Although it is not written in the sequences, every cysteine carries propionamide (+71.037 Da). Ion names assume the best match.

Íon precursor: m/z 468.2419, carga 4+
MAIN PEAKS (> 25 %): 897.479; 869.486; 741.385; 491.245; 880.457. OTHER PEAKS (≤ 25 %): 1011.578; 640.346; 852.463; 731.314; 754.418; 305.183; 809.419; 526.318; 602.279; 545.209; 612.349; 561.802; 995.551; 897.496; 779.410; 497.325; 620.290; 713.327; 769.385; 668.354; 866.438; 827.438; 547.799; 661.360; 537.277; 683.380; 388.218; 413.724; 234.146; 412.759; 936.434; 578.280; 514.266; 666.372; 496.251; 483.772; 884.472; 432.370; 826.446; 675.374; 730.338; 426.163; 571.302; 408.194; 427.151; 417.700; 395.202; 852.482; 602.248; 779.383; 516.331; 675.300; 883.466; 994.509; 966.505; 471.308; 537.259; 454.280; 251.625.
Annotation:
* 234.15 = y2
* 305.18 = y3
* 413.72 = b7^2
* 454.28 = int. LRPS
* 491.25 = y5
* 514.27 = int. EDLR
* 561.80 = b10^2
* 602.28 = y6-H2O
* 620.29 = y6
* 730.34 = y7-H2O
* 731.31 = y7-NH3
* 809.42 = b7-NH3
* 826.45 = b7
* 869.49 = a8
* 880.46 = b8-NH3
* 897.48 = b8
Possible sequences: {"KEDLRPSAPQQEGEASK": "probable"}
Modified residues: none; Elemental formula: C77H128N24O30; Theoretical neutral mass: 1868.9228 Da; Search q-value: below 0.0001; Measured neutral mass: 1868.938 Da

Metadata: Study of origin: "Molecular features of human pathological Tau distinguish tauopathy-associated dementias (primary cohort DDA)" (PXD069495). Sample from Homo sapiens. Conditions of this sample: material: cerebral cortex; clinical group: chronic traumatic encephalopathy; extract: sarkosyl-insoluble fraction. The protease used was trypsin. Which instrument? timsTOF Pro.